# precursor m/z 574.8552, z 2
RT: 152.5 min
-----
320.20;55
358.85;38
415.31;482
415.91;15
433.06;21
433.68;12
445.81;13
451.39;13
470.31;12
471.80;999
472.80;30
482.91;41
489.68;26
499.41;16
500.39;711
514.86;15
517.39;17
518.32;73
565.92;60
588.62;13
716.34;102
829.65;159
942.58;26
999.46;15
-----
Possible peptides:
* [TMTpro]-VLAQLLGM, probability 0.90
PTMs: a TMTpro tag on the N-terminus
Chemical formula: C46[13C]7H94N10[15N]2O13S
Monoisotopic mass: 1147.6960 Da
Share of listed intensity explained: 15%
Residues the ladder does not order: V1-L2, A3-Q4, G7-M8
Peaks accounted for:
320.20	y3
433.06	y4
517.39	b2
716.34	b4
829.65	b5
942.58	b6
499.41	b2-H2O
565.92	parent-H2O^2+

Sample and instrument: The sample originates from Mus musculus. Protein cleavage by trypsin. How were the spectra acquired? On Orbitrap Eclipse, using CID. Fragment masses are of low resolution, good to about 0.5 m/z.